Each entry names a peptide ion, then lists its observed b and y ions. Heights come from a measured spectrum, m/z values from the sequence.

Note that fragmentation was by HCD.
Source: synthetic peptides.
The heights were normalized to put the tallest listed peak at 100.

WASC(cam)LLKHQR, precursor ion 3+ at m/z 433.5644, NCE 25
175.119 3 y1
220.622 4 y3 2+
258.124 4 b2
284.669 1 y4 2+
303.178 5 y2
341.211 1 y5 2+
345.156 1 b3
397.753 2 y6 2+
440.236 18 y3
477.769 9 y7 2+
498.758 1 b8 2+
505.186 1 b4
521.285 54 y8 2+
556.803 100 y9 2+
568.331 11 y4
618.270 1 b5
681.415 6 y5
794.500 2 y6
954.530 1 y7
1041.562 1 y8

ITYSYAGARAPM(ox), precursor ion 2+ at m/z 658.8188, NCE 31
166.053 45 y1
215.139 52 b2
263.106 40 y2
334.143 20 y3
378.202 4 b3
426.705 5 y8 2+
465.234 8 b4
490.244 11 y4
551.753 3 y10 2+
561.281 13 y5
618.303 92 y6
689.340 100 y7
827.393 3 b8
852.403 48 y8
939.435 71 y9
983.495 9 b9
1054.532 9 b10
1102.499 38 y10
1203.546 13 y11

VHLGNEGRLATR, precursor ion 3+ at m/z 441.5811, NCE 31
175.119 4 y1
230.648 1 y4 2+
237.135 22 b2
276.167 1 y2
308.698 1 y5 2+
337.209 11 y6 2+
347.204 1 y3
350.219 4 b3
401.730 1 y7 2+
407.240 2 b4
432.228 1 b8 2+
460.288 3 y4
487.262 41 y9 2+
521.283 1 b5
543.804 100 y10 2+
574.812 1 b11 2+
612.334 7 y11 2+
650.326 1 b6
673.410 1 y6

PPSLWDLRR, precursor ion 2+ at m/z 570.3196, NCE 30
175.119 50 y1
195.113 2 b2
282.145 6 b3
395.229 7 b4
429.751 2 y6 2+
444.304 24 y3
473.267 20 y7 2+
483.264 2 b8 2+
521.793 100 y8 2+
559.331 4 y4
581.308 2 b5
696.335 25 b6
745.410 5 y5
945.526 6 y7
965.520 26 b8
1042.579 8 y8

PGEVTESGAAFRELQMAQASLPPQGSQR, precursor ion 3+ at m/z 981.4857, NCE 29
155.081 9 b2
175.119 6 y1
284.124 27 b3
336.675 3 y6 2+
383.193 17 b4
385.201 29 y7 2+
447.231 3 y4
484.240 5 b5
613.283 9 b6
666.315 4 b13 2+
672.342 10 y6
769.395 100 y7
786.886 12 b15 2+
852.406 8 b16 2+
882.479 10 y8
887.925 11 b17 2+
951.954 12 b18 2+
969.511 19 y9
987.473 9 b19 2+
1040.548 16 y10
1058.042 7 y19 2+
1087.531 5 b21 2+
1093.560 4 y20 2+
1122.071 11 y21 2+
1165.587 19 y22 2+
1168.607 8 y11
1230.108 21 y23 2+
1239.644 5 y12
1280.632 28 y24 2+
1330.167 7 y25 2+
1444.707 5 b14
1572.765 5 b15

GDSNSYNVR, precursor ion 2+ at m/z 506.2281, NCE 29
173.056 26 b2
175.119 27 y1
260.088 10 b3
274.187 16 y2
319.666 1 y5 2+
374.131 2 b4
376.688 3 y6 2+
388.230 60 y3
420.204 1 y7 2+
461.163 2 b5
551.294 71 y4
638.326 100 y5
752.369 45 y6
839.401 27 y7

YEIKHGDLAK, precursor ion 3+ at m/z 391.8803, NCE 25
147.113 58 y1
293.113 30 b2
320.674 11 y6 2+
331.234 14 y3
336.179 17 b5 2+
384.722 28 y7 2+
422.203 17 b7 2+
441.264 100 y8 2+
478.745 16 b8 2+
503.282 43 y5
505.785 68 y9 2+
640.341 54 y6

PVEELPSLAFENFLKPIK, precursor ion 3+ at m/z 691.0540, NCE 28
147.113 12 y1
197.128 47 b2
326.171 20 b3
357.250 29 y3
455.214 21 b4
485.345 8 y4
568.298 20 b5
752.432 73 y13 2+
808.974 11 y14 2+
859.540 11 y7
865.467 16 b8
873.495 21 y15 2+
936.504 15 b9
938.017 100 y16 2+
987.551 30 y17 2+
988.583 34 y8
1135.651 15 y9
1206.688 9 y10

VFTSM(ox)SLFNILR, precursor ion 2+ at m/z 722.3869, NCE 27
175.119 25 y1
247.144 76 b2
288.203 24 y2
348.192 25 b3
401.287 10 y3
435.224 2 b4
505.279 16 y8 2+
515.330 30 y4
548.795 12 y9 2+
582.259 9 b5
599.318 81 y10 2+
662.398 66 y5
669.291 2 b6
672.853 39 y11 2+
775.482 28 y6
782.375 5 b7
862.515 100 y7
929.444 2 b8
1009.550 51 y8
1043.487 1 b9
1096.582 57 y9
1156.571 3 b10
1197.630 75 y10
1344.698 2 y11

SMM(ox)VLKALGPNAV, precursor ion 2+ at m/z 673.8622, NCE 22
189.123 5 y2
219.080 12 b2
400.219 17 y4
457.241 43 y5
465.184 14 b4
570.325 13 y6
578.268 10 b5
579.804 29 b11 2+
615.323 100 b12 2+
641.362 10 y7
769.457 15 y8
777.400 14 b7
882.541 16 y9
890.484 48 b8
947.505 24 b9
981.609 9 y10
1128.645 13 y11

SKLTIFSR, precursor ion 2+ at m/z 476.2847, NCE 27
175.119 2 y1
216.134 41 b2
262.151 2 y2
329.218 17 b3
368.721 1 y6 2+
409.219 12 y3
430.266 4 b4
432.769 9 y7 2+
522.303 15 y4
543.350 3 b5
623.351 67 y5
690.419 1 b6
736.435 100 y6
864.530 1 y7

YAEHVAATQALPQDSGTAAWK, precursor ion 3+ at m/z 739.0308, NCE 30
147.113 8 y1
235.108 3 b2
333.192 5 y2
422.203 6 b8 2+
486.233 19 b9 2+
521.751 19 b10 2+
530.757 85 y10 2+
587.299 4 y11 2+
600.278 8 b5
633.336 3 y6
671.315 7 b6
742.352 16 b7
808.407 4 y16 2+
835.394 19 y8
843.400 10 b8
963.453 11 y9
971.458 14 b9
1042.495 56 b10
1060.506 100 y10
1155.579 20 b11

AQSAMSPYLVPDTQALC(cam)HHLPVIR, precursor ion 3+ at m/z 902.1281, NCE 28
175.119 8 y1
200.103 33 b2
287.135 19 b3
288.203 2 y2
358.172 13 b4
387.271 1 y3
436.267 1 y7 2+
484.324 30 y4
489.213 9 b5
516.282 1 y8 2+
576.245 11 b6
597.408 8 y5
608.343 1 y10 2+
672.372 1 y11 2+
722.896 10 y12 2+
734.467 7 y6
780.409 1 y13 2+
828.936 88 y14 2+
836.361 1 b8
871.526 5 y7
878.470 29 y15 2+
935.012 13 y16 2+
949.445 2 b9
1016.543 8 y17 2+
1031.557 5 y8
1048.513 2 b10
1065.070 100 y18 2+
1108.586 39 y19 2+
1144.641 2 y9
1145.566 2 b11
1174.106 16 y20 2+
1209.625 6 y21 2+
1215.678 4 y10
1253.141 15 y22 2+
1444.784 5 y12
1656.864 32 y14
1755.932 2 y15

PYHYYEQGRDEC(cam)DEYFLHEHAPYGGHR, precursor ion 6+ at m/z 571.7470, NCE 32
175.119 51 y1
213.614 4 y4 2+
261.123 16 b2
281.126 5 b4 2+
312.178 5 y2
343.672 73 y6 2+
362.658 6 b5 2+
369.199 11 y3
379.191 7 y7 2+
387.516 5 y10 3+
398.182 43 b3
426.221 100 y4
427.179 6 b6 2+
447.720 6 y8 2+
474.234 4 y12 3+
512.241 4 y9 2+
561.246 16 b4
580.771 29 y10 2+
589.284 64 y5
637.313 22 y11 2+
686.337 58 y6
710.847 13 y12 2+
757.374 17 y7
792.379 8 y13 2+
844.678 9 b19 3+
857.334 14 b13 2+
894.433 12 y8
921.855 20 b14 2+
1003.386 10 b15 2+
1023.476 8 y9